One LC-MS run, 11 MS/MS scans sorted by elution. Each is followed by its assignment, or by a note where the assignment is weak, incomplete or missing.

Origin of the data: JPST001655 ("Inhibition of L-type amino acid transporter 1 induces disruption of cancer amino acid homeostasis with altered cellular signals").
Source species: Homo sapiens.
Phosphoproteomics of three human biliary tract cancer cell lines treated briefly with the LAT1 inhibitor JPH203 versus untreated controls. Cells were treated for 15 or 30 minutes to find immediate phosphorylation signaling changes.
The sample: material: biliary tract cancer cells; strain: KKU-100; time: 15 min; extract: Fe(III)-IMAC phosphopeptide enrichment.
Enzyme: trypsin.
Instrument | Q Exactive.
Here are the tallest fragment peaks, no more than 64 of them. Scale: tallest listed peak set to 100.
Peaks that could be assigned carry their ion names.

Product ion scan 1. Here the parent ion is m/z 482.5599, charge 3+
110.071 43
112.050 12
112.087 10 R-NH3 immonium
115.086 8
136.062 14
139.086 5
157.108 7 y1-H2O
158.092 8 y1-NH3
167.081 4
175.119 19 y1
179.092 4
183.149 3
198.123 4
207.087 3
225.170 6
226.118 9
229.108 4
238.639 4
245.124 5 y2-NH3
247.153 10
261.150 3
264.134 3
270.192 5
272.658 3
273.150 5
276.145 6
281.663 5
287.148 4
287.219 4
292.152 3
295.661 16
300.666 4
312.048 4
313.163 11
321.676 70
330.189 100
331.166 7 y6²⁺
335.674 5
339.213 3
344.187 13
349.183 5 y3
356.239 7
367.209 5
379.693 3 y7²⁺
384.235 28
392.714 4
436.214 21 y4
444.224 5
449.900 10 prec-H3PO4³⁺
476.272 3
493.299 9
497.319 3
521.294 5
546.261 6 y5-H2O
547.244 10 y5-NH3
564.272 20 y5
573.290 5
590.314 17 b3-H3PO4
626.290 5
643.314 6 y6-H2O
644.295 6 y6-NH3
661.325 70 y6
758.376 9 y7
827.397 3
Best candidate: [+229.1629]-S[+79.9663]YQPPQSSSR (0.99)
Mods: a TMT 6/10/11-plex tag on the N-terminus and phosphorylation on S1 | Formula: C55[13C]4H94N16[15N]O23P | Share of listed intensity explained: 33% | Cleavages seen: 6 of 9 | Residues the ladder does not order: S1-Q3

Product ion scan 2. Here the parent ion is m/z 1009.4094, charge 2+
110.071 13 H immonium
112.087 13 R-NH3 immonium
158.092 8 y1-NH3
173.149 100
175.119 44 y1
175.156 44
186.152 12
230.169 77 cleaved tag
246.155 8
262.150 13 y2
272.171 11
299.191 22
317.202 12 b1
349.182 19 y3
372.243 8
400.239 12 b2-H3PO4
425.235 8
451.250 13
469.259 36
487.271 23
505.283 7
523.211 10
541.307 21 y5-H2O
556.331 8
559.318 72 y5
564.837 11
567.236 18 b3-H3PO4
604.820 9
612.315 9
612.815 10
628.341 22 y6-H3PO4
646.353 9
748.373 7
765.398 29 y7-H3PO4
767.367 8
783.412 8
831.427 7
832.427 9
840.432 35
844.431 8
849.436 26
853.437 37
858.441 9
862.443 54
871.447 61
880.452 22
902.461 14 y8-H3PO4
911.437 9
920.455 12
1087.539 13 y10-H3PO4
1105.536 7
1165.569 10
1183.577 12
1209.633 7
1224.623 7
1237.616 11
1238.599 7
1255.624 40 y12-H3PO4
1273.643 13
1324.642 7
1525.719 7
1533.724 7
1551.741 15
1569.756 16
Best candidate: [+229.1629]-ST[+79.9663]S[+79.9663]PAGQHHS[+79.9663]PISSR (0.60) / [+229.1629]-S[+79.9663]TS[+79.9663]PAGQHHS[+79.9663]PISSR (0.15)

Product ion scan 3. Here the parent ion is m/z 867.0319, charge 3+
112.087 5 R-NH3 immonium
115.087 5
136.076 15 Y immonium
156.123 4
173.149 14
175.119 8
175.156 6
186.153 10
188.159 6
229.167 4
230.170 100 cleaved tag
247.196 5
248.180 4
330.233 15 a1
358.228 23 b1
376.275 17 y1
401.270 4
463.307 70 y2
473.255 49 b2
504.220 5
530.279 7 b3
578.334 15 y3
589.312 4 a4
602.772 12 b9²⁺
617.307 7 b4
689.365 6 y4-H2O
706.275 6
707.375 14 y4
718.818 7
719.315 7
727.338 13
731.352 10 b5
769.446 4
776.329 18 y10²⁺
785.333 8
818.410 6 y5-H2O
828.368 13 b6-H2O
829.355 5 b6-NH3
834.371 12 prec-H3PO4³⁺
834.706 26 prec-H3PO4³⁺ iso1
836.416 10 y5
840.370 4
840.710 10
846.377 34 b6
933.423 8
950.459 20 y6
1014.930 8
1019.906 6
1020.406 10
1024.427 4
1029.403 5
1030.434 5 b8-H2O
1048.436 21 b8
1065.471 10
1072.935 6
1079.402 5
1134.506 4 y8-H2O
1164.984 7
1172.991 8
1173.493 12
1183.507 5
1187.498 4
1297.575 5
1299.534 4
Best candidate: [+229.1629]-QN[+0.9840]GSNDSDRY[+79.9663]SDNEEDSK[+229.1629] (0.90)
Mods: a TMT 6/10/11-plex tag on the N-terminus, deamidation on N2, phosphorylation on Y10 and a TMT 6/10/11-plex tag on K18 | Formula: C94[13C]8H158N27[15N]2O48P | Share of listed intensity explained: 69% | Cleavages seen: 14 of 17 | Residues the ladder does not order: S7-D8, Y10-D12

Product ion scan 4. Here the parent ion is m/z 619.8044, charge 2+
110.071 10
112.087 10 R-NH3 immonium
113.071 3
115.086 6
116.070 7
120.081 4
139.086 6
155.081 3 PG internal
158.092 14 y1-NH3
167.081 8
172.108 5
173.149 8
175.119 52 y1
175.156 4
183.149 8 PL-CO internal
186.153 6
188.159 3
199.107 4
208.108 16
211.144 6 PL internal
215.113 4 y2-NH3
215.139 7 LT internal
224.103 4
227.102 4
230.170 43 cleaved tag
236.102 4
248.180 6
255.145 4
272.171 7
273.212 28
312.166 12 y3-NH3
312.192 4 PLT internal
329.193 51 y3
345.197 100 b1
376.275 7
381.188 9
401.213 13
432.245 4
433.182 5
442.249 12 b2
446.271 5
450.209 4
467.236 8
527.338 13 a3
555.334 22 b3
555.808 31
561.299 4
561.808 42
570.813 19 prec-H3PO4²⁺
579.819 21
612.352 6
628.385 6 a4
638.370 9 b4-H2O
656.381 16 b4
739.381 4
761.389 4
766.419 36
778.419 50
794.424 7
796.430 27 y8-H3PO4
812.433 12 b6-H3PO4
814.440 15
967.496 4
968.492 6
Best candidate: [+229.1629]-DPLTSS[+79.9663]PGR (0.85) / [+229.1629]-DPLTS[+79.9663]SPGR (0.10)
Mods: a TMT 6/10/11-plex tag on the N-terminus and phosphorylation on S6 | Formula: C46[13C]4H85N13[15N]O20P | Share of listed intensity explained: 51% | Cleavages seen: 6 of 8 | Residues the ladder does not order: S5-S6, P7-G8

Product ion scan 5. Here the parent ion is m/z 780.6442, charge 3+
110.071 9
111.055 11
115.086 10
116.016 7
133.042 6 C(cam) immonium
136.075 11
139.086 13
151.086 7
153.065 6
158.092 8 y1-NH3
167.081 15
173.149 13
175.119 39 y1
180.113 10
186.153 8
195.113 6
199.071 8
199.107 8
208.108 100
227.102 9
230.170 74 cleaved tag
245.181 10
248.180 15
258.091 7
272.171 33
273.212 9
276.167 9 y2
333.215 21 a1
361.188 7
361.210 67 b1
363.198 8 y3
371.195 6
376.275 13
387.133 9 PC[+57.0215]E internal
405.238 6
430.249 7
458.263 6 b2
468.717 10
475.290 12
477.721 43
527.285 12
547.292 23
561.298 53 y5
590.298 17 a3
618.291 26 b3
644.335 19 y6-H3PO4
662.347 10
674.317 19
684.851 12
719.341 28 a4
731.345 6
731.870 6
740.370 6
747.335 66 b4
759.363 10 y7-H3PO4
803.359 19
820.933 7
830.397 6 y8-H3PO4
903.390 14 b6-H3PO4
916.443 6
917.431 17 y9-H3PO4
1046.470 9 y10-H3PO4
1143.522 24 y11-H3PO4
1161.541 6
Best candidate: [+229.1629]-MPC[+57.0215]ESS[+79.9663]PPESADT[+79.9663]PTSTR via the M+1 peak (0.85) / [+229.1629]-MPC[+57.0215]ES[+79.9663]SPPESADT[+79.9663]PTSTR via the M+1 peak (0.10)
Mods: a TMT 6/10/11-plex tag on the N-terminus, carbamidomethylation on C3, phosphorylation on S6 and phosphorylation on T13 | Formula: C85[13C]4H146N23[15N]O41P2S2 | Share of listed intensity explained: 49% | Cleavages seen: 8 of 17 | Residues the ladder does not order: S5-T13, P14-T15

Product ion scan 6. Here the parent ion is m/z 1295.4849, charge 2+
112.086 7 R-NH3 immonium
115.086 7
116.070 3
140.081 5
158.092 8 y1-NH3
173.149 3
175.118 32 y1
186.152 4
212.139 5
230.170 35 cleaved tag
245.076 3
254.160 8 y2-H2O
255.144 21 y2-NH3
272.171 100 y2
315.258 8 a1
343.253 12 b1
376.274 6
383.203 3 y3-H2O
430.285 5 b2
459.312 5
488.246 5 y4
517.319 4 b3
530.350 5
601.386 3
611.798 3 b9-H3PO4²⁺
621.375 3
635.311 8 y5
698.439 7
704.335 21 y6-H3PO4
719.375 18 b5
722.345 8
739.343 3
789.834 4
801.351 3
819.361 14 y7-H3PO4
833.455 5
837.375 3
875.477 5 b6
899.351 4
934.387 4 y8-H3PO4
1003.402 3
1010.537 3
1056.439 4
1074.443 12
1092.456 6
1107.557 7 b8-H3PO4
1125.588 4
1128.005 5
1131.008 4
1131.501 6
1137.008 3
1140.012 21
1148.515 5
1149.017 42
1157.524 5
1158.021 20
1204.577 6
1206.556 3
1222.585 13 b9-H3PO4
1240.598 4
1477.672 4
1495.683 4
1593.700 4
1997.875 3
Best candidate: [+229.1629]-LSSSDRYS[+79.9663]DAS[+79.9663]DDS[+79.9663]FSEPR (0.95)
Mods: a TMT 6/10/11-plex tag on the N-terminus, phosphorylation on S8, phosphorylation on S11 and phosphorylation on S14 | Formula: C94[13C]4H152N26[15N]O49P3 | Share of listed intensity explained: 57% | Cleavages seen: 9 of 18 | Residues the ladder does not order: S4-D5, Y7-S14, S16-E17

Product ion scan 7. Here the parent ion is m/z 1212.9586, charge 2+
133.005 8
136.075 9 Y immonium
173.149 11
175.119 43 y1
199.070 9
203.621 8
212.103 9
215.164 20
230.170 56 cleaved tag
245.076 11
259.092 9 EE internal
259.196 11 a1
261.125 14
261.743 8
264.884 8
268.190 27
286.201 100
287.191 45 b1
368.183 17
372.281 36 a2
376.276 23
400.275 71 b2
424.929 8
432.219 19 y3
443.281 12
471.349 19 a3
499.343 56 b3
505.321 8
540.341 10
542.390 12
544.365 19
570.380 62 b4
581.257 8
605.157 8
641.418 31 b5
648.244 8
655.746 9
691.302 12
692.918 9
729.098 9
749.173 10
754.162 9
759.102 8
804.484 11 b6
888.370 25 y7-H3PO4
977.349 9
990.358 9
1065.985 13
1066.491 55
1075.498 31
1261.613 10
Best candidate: [+229.1629]-GLVAAYS[+79.9663]GES[+79.9663]DS[+79.9663]EEEQER (0.80) / [+229.1629]-GLVAAY[+79.9663]S[+79.9663]GESDS[+79.9663]EEEQER (0.10)

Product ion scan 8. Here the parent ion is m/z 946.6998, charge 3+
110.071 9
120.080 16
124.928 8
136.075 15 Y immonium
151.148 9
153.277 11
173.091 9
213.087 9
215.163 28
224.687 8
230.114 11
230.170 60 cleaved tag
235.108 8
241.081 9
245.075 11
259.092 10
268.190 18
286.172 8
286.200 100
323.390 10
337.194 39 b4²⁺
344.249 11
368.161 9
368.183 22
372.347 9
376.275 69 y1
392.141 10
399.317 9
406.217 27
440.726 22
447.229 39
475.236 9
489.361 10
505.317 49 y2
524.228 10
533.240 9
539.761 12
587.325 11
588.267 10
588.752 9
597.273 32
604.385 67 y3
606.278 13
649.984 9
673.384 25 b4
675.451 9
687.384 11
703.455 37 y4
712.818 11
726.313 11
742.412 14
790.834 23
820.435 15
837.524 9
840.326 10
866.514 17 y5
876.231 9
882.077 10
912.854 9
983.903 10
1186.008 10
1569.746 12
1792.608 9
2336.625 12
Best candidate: [+229.1629]-RTADS[+79.9663]S[+79.9663]S[+79.9663]S[+79.9663]EDEEEYVVEK[+229.1629] (0.75)

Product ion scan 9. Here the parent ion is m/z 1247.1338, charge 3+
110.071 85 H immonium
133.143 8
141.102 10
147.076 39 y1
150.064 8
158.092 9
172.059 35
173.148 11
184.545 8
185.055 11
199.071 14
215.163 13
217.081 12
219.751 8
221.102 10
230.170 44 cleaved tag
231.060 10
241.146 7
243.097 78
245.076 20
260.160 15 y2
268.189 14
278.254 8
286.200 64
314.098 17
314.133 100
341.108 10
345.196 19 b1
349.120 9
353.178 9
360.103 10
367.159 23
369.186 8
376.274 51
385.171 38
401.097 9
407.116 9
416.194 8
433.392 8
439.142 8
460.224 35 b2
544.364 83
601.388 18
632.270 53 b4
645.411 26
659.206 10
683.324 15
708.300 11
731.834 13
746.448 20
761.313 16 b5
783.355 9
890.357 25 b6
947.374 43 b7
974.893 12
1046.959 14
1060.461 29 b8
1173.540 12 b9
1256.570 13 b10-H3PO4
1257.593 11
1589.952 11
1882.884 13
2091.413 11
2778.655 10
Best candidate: [+229.1629]-DDGDEEGLLT[+79.9663]HS[+79.9663]EEELEHS[+79.9663]QDTDADDGALQ (0.35) / [+229.1629]-DDGDEEGLLT[+79.9663]HS[+79.9663]EEELEHSQDT[+79.9663]DADDGALQ (0.20) / [+229.1629]-DDGDEEGLLT[+79.9663]HSEEELEHS[+79.9663]QDT[+79.9663]DADDGALQ (0.15) / [+229.1629]-DDGDEEGLLTHS[+79.9663]EEELEHS[+79.9663]QDT[+79.9663]DADDGALQ (0.15)

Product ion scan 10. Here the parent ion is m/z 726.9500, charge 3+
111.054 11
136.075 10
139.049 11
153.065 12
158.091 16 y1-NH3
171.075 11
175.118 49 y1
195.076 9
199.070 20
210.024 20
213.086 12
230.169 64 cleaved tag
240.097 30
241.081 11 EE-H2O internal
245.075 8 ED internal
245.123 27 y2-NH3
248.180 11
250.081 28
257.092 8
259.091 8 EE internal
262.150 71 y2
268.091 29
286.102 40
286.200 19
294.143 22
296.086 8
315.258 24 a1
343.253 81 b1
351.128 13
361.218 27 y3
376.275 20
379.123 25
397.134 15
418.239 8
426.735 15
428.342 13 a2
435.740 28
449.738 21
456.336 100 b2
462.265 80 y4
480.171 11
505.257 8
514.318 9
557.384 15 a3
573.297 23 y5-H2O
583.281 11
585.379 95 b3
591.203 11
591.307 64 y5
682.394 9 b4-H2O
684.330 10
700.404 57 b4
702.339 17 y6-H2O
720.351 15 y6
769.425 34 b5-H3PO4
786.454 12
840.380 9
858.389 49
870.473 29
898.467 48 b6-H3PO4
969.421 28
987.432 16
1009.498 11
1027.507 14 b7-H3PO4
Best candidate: [+229.1629]-LLEDS[+79.9663]EES[+79.9663]S[+79.9663]EETVSR (0.98)
Mods: a TMT 6/10/11-plex tag on the N-terminus, phosphorylation on S5, phosphorylation on S8 and phosphorylation on S9 | Formula: C76[13C]4H135N19[15N]O44P3 | Share of listed intensity explained: 59% | Cleavages seen: 10 of 14 | Residues the ladder does not order: S5-S9

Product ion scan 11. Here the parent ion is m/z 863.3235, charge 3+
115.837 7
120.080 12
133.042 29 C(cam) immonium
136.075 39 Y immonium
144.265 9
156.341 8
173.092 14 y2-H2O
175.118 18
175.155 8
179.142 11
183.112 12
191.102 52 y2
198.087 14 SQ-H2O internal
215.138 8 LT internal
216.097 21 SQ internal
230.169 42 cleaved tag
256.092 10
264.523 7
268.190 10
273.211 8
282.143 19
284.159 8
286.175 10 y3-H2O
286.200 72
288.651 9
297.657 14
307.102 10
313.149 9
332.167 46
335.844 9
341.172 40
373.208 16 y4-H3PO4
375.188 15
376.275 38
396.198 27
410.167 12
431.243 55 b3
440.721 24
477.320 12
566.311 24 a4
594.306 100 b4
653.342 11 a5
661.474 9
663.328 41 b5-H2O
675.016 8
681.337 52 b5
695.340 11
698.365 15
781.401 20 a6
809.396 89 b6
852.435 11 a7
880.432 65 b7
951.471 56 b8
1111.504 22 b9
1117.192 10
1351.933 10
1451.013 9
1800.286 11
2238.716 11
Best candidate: [+229.1629]-GGSYSQAAC[+57.0215]SDS[+79.9663]AQGS[+79.9663]DVS[+79.9663]LTA (0.30) / [+229.1629]-GGSYSQAAC[+57.0215]S[+79.9663]DS[+79.9663]AQGSDVS[+79.9663]LTA (0.25) / [+229.1629]-GGSYSQAAC[+57.0215]S[+79.9663]DSAQGS[+79.9663]DVS[+79.9663]LTA (0.20) / [+229.1629]-GGSYSQAAC[+57.0215]S[+79.9663]DS[+79.9663]AQGS[+79.9663]DVSLTA (0.15)